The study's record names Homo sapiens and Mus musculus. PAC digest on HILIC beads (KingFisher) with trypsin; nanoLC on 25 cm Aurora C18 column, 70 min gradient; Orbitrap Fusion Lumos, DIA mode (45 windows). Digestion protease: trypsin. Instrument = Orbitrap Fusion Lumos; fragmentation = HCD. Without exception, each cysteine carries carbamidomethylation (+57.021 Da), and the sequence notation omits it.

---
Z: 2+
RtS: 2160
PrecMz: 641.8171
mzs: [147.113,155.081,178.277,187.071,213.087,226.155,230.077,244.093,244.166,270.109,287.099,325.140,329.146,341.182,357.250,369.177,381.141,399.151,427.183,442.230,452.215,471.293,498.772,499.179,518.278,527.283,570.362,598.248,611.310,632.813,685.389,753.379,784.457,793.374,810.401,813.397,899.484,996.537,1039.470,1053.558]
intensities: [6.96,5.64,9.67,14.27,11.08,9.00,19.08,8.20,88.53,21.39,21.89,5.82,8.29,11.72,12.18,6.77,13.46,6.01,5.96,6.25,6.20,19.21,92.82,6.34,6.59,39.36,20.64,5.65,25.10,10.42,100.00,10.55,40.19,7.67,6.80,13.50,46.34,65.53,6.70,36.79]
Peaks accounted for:
- y1, 147.113
- internal GP, 155.081
- internal EG, 187.071
- internal PD, 213.087
- y2-H2O, 226.155
- b2, 230.077
- y2, 244.166
- internal GPD, 270.109
- b3, 287.099
- internal DVN, 329.146
- y3, 357.250
- internal GPDV, 369.177
- internal EGPD, 399.151
- internal PDVD, 427.183
- internal DVNL, 442.230
- y4, 471.293
- y9^2, 498.772
- b5, 499.179
- y10-H2O^2, 518.278
- y10^2, 527.283
- y5, 570.362
- b6, 598.248
- parent-H2O^2, 632.813
- y6, 685.389
- y7, 784.457
- y8, 899.484
- y9, 996.537
- b10, 1039.470
- y10, 1053.558
Best match: [Carbamyl]-GEGPDVDVNLPK
Confidence: moderate, 80%
Next best: none of these, very weak, 20%
Observed mass: 1281.620 Da